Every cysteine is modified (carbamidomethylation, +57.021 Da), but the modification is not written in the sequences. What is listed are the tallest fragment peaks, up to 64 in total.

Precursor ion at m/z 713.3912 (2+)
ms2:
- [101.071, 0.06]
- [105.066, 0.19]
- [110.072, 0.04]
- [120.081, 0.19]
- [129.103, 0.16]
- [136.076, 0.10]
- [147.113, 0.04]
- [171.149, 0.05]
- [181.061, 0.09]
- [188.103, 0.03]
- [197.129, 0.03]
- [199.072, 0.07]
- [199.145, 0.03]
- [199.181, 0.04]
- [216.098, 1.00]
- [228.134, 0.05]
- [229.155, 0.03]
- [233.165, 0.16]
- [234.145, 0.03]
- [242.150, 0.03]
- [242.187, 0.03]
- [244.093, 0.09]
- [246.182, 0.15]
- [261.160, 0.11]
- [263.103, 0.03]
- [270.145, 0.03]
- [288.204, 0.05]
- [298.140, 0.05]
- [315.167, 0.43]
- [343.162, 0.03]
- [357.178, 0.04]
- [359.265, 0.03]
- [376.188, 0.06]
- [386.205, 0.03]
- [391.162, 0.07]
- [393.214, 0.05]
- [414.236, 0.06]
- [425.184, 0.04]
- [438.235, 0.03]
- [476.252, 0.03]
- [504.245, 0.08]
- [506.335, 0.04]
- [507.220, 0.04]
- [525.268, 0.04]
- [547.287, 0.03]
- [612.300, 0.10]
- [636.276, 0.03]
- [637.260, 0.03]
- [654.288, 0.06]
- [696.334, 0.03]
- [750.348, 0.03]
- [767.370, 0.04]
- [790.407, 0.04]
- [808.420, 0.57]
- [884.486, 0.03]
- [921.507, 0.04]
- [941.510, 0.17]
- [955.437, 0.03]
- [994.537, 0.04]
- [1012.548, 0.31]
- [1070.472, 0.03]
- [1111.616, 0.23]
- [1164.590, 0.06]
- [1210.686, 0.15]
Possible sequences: {"SQVVAGTNYFIKV": 0.99}
PTMs: none
Formula: C66H104N16O19
Monoisotopic mass: 1424.7664 Da
Share of listed intensity explained: 60%
Protein match: Cystatin-B (CSTB, P04080)
Location: 45-57
Protein's organism: Homo sapiens
Measured neutral mass: 1424.768 Da
Order taken from the database: S1-Q2, T7-Y9, K12-V13
Ions assigned: 246.18 -> y2+, 359.27 -> y3+, 506.34 -> y4+, 884.49 -> y7+, 941.51 -> y8+, 1012.55 -> y9+, 1111.62 -> y10+, 1210.69 -> y11+, 216.10 -> b2+, 315.17 -> b3+, 414.24 -> b4+, 229.16 -> y2-NH3+, 994.54 -> y9-H2O+, 199.07 -> b2-NH3+, 298.14 -> b3-NH3+, 525.27 -> b6-NH3+, 188.10 -> a2+, 171.15 -> internal VV-CO, 199.15 -> internal VV, 228.13 -> internal QV, 233.17 -> internal FI-CO, 242.19 -> internal IK, 261.16 -> internal FI, 425.18 -> internal NYF, 101.07 -> immonium Q, 120.08 -> immonium F, 136.08 -> immonium Y

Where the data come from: The sample was prepared from Homo sapiens. Recorded for this sample: material: stimulated saliva; extract: LysC and trypsin digest; method: nano-LC C18 reversed phase, Q Exactive HF, top12 DDA HCD. Precursors were fragmented using HCD.